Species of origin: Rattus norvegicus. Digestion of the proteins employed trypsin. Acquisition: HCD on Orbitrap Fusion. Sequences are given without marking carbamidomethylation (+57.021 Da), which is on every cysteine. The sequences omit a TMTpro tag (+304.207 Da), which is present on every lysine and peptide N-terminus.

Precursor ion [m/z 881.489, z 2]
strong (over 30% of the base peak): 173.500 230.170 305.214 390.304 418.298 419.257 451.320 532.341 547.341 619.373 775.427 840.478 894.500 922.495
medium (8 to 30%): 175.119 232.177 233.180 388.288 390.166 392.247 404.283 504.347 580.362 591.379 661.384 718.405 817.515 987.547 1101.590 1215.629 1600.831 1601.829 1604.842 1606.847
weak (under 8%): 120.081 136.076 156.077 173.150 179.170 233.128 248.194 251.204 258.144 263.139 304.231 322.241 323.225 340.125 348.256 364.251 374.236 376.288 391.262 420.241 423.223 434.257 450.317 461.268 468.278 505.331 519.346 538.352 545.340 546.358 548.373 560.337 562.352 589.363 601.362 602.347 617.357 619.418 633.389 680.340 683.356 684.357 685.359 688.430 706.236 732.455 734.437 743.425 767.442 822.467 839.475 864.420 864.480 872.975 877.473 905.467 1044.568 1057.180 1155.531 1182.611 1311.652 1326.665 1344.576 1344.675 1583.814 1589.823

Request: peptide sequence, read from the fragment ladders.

Neutral precursor mass: 1760.963 Da, from m/z 881.489 at charge 2+.

y ions in order from the C-terminus, measured from water plus a proton (19.018):
y1 451.320: +432.302 = K(+304.21)
y2 580.362: +129.042 = E
y3 743.425: +163.063 = Y
y4 840.478: +97.053 = P
y5 987.547: +147.069 = F
y6 1044.568: +57.021 = G
y7 1101.590: +57.022 = G
y8 1215.629: +114.039 = N
y9 1344.675: +129.046 = E
From the final y ion to the full peptide (MH+): 417.30 = L/I with the terminal +304.21

b ladder as read from the N-terminus, with a proton (1.007) as the base:
b1 418.298: +417.291 = L/I with the terminal +304.21
b2 547.341: +129.043 = E
b3 661.384: +114.043 = N
b4 718.405: +57.021 = G
b5 775.427: +57.022 = G
b6 922.495: +147.068 = F
b8 1182.611: +260.116 = a mass that would fit L/I + M(+15.99), or P + Y
b9 1311.652: +129.041 = E
Whole peptide (MH+, less water) minus the last b ion: 432.31 = K(+304.21)

The matched peptide is LENGGFPYEK, calculated mass 1760.959 Da. The masses do not tell L from I, so that choice is not read from the ladders.

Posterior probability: 99%
Assignments: 840.48 (y4); 305.21 (tag ion); 418.30 (b1); 451.32 (y1); 922.50 (b6); 775.43 (b5); 894.50 (a6); 547.34 (b2); 390.30 (a1); 580.36 (y2); 661.38 (b3); 718.41 (b4); 1101.59 (y7); 987.55 (y5); 390.17 (internal PYE); 1215.63 (y8); 1044.57 (y6); 1311.65 (b9); 120.08 (imm. F); 562.35 (y2-H2O); 519.35 (a2); 1344.68 (y9); 822.47 (y4-H2O); 743.43 (y3); 136.08 (imm. Y); 1182.61 (b8); 633.39 (a3); 872.98 (precursor-NH3^2); 905.47 (b6-NH3); 1326.67 (y9-H2O)